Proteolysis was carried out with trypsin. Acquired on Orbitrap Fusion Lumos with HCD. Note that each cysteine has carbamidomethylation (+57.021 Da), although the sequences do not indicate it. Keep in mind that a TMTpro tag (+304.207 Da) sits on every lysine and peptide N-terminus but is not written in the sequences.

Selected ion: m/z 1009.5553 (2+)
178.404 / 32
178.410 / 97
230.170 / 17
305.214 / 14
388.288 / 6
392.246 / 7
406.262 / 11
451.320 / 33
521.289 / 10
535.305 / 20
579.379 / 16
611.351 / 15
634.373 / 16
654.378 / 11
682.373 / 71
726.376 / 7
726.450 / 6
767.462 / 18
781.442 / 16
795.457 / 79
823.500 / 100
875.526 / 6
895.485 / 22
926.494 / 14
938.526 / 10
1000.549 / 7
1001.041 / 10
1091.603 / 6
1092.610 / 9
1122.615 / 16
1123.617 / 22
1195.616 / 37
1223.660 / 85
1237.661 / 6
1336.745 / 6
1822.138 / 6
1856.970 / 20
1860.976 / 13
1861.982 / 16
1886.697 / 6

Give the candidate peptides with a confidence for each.
TEFIPSTDPFQK
How sure: 99%

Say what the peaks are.
451.320 [y1 +K]; 579.379 [y2 +Q]; 726.450 [y3 +F]; 823.500 [y4 +P]; 938.526 [y5 +D]; 1223.660 [y8 +PST]; 1336.745 [y9 +I]; 406.262 [b1 +T]; 535.305 [b2 +E]; 682.373 [b3 +F]; 795.457 [b4 +I]; 1195.616 [b8]; 654.378 [a3]; 767.462 [a4]; 1000.549 [precursor-H2O++]; 1001.041 [precursor-NH3++]; 305.214 [whole tag]
Probably mixed in: SELFNPVSLDCK (2+), giving 521.289 [b2]; 611.351 [y2]; 634.373 [b3]; 726.376 [y3]; 781.442 [b4]; 895.485 [b5]; 926.494 [y5]; 1091.603 [b7]; 1122.615 [y7]